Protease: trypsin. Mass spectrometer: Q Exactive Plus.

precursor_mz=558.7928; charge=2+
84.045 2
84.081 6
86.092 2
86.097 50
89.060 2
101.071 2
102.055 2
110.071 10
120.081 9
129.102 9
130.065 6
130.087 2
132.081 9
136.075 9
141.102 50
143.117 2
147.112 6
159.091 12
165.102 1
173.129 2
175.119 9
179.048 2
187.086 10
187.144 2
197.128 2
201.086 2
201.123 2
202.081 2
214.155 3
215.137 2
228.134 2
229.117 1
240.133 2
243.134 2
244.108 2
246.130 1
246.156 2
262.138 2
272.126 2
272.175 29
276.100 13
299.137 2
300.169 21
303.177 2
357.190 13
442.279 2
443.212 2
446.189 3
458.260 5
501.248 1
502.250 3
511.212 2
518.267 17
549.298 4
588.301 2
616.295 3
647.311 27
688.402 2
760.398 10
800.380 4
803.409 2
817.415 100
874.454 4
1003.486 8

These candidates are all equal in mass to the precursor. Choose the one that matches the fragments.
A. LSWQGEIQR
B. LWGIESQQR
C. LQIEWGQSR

Selected: B, LWGIESQQR. Series b and y, matched ions: 5 for A, 10 for B and 3 for C.

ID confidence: confident, 99%
Interpreted peaks:
immonium E-H2O 84.045
immonium L/I 86.097
immonium Q 101.071
immonium E 102.055
immonium W 159.091
y1 175.119
internal IE-CO 215.137
internal IE 243.134
internal WG 244.108
a2 272.175
b2 300.169
y2 303.177
b3 357.190
y8 2+ 502.250
y4 518.267
y5 647.311
y6 760.398
y7-NH3 800.380
y7 817.415
y8 1003.486